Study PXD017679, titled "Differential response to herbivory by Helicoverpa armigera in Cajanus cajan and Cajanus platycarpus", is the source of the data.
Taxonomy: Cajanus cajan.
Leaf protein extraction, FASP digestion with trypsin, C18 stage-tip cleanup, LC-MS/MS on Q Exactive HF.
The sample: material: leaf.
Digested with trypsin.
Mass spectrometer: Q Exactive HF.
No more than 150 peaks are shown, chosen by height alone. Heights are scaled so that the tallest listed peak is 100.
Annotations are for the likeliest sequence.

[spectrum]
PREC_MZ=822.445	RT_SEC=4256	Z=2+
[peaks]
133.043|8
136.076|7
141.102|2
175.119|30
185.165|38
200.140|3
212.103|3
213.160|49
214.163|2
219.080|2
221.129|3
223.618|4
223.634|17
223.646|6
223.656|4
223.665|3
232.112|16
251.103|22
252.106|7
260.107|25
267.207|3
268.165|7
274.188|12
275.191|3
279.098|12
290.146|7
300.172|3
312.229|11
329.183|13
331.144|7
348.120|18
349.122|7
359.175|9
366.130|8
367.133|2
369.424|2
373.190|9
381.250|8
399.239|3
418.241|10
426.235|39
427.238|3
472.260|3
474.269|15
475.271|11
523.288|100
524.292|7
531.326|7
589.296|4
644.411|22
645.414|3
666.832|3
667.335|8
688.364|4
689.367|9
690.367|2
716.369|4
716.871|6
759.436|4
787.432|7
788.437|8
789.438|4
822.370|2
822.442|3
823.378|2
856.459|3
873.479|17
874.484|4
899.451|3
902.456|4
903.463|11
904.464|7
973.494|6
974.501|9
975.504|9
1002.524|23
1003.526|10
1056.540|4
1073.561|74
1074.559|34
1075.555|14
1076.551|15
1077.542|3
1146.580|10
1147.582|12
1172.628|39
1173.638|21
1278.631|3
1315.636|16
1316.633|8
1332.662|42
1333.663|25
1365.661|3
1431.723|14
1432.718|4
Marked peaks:
immonium C(cam): 133.04
y1: 175.12
a2: 185.17
b2: 213.16
b2 isotope: 214.16
int. VC[+57.0215]-CO: 232.11
int. VC[+57.0215]: 260.11
y2: 290.15
b3: 312.23
int. C[+57.0215]VA: 331.14
int. VC[+57.0215]V: 359.18
int. LVC[+57.0215]: 373.19
y3: 418.24
b4: 472.26
y4: 531.33
y5: 644.41
y5 isotope: 645.41
y11^2+: 666.83
y12^2+: 716.37
y12^2+ isotope: 716.87
y6: 759.44
precursor^2+: 822.44
y7-NH3: 856.46
y7: 873.48
y7 isotope: 874.48
y8: 1002.52
y8 isotope: 1003.53
y9-NH3: 1056.54
y9: 1073.56
y9 isotope: 1074.56
y9 2nd isotope: 1075.56
y9 3rd isotope: 1076.55
y10: 1172.63
y10 isotope: 1173.64
y11-NH3: 1315.64
y11-NH3 isotope: 1316.63
y11: 1332.66
y11 isotope: 1333.66
y12: 1431.72
y12 isotope: 1432.72
Possible identities:
* VLVC[+57.0215]VAENDLLKDR	high
Formula: C70H122N20O23S
Share of listed intensity explained: 57%
Bond coverage: 12 of 13
Protein: Gibberellin receptor GID1L3 (KK1_020577, A0A151UAJ0)
Position in protein: 250-263
Taxon: Cajanus cajan
Residues whose order the peaks leave open: V1-L2
Another precursor seems to contribute: DYSMATADVVDAEVR/2 at m/z 821.38, with y2 274.19, b2 279.10, b3 366.13, y4 474.27, y5 589.30, y6 688.36, y7 787.43, y8 902.46, y9 973.49